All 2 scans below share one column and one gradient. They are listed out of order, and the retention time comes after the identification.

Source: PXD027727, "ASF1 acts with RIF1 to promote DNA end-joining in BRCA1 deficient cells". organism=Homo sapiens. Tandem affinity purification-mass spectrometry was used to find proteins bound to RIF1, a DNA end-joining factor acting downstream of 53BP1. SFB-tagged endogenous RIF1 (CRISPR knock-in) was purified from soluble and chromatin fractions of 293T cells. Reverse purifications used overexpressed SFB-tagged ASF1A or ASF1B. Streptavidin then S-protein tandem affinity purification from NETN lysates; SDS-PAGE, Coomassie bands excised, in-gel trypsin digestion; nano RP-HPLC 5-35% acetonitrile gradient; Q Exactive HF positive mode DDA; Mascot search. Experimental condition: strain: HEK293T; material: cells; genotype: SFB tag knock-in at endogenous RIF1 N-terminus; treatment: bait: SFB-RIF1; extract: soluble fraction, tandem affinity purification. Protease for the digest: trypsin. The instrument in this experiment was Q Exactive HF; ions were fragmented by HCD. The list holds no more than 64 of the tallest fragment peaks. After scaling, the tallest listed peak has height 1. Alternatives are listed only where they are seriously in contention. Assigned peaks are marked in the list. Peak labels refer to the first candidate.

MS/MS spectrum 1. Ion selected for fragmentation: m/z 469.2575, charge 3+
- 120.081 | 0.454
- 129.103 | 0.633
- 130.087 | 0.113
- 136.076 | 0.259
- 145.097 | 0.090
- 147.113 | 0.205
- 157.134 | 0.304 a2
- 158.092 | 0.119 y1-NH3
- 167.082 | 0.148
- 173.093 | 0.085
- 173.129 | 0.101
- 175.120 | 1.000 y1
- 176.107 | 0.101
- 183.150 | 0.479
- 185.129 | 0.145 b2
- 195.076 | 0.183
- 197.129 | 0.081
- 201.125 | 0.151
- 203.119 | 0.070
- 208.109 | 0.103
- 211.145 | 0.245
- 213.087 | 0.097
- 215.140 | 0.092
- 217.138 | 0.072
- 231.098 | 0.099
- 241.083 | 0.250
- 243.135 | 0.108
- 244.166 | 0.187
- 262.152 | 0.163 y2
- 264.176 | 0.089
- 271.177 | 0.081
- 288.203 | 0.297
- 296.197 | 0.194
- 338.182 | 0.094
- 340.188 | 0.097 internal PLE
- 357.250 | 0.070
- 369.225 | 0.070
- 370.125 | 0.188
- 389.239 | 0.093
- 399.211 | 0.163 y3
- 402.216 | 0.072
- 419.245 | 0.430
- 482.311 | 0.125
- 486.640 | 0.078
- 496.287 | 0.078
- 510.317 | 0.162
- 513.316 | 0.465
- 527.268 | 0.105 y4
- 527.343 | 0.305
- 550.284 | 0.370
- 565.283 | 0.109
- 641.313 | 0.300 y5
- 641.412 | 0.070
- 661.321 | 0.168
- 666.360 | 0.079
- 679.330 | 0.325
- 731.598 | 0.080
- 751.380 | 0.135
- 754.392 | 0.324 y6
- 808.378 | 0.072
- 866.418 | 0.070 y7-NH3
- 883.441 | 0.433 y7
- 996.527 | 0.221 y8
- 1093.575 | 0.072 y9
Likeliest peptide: LAQPLELNQHSR (high, 99%)
Elution time: 37.2 minutes

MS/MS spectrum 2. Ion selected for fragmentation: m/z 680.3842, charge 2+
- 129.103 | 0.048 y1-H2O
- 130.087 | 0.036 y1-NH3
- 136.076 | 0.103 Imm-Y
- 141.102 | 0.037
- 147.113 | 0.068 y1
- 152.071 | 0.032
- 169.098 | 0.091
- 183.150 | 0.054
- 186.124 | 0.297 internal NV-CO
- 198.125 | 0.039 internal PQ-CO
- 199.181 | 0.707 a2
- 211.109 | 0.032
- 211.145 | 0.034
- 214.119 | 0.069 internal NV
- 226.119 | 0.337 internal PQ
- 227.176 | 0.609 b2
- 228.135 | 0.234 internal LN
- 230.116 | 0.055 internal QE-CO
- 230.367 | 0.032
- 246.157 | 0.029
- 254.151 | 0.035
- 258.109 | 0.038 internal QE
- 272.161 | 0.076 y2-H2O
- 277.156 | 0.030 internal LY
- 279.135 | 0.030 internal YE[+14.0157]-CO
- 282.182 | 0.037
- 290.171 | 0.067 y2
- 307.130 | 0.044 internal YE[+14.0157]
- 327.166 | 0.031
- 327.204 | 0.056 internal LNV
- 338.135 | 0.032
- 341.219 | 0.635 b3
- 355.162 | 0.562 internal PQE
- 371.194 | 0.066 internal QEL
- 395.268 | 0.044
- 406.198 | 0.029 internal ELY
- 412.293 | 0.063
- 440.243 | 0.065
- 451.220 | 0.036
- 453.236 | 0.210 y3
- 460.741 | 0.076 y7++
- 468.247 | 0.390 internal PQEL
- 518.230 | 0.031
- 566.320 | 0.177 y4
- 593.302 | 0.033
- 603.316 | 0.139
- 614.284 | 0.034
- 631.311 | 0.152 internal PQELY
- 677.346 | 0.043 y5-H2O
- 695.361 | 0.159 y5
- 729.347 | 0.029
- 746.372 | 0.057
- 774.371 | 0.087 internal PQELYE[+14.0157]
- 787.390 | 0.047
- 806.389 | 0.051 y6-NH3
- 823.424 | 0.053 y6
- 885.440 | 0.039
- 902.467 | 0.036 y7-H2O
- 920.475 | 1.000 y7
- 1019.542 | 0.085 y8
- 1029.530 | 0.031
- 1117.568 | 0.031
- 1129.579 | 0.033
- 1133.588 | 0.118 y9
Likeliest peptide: ILNVPQELYE[+14.0157]K (fairly high, 90%)
Elution time: 63.2 minutes